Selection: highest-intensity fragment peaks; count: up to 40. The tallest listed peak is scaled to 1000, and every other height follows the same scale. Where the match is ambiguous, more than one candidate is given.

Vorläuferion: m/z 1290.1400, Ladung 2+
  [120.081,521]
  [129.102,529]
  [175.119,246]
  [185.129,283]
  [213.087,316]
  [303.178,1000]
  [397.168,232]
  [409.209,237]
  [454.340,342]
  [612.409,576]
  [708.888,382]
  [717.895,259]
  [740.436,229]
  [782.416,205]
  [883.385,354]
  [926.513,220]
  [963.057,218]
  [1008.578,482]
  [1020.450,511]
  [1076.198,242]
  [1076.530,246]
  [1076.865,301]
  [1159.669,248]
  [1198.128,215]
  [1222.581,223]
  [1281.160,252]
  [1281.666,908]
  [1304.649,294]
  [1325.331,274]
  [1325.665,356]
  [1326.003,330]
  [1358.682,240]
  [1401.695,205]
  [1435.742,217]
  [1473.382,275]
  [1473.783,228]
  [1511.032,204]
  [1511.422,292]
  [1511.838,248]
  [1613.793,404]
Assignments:
- 1020.450: y19++
- 740.436: b7
- 926.513: b8 +W
- 129.102: y1-H2O
What it could be:
  KLNLAAEWGMTDEMAATNLAGMIK, 60%
Neutral mass: 2578.265 Da

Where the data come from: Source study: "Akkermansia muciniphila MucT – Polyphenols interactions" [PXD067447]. Source species: Akkermansia muciniphila ATCC BAA-835. The sample: strain: MucT (ATCC BAA-835); material: cells; medium: basal medium; treatment: vehicle control; time: 21 h. For digestion, trypsin was used. Mass spectrometer: Orbitrap Exploris 480. Fragmentation method: HCD.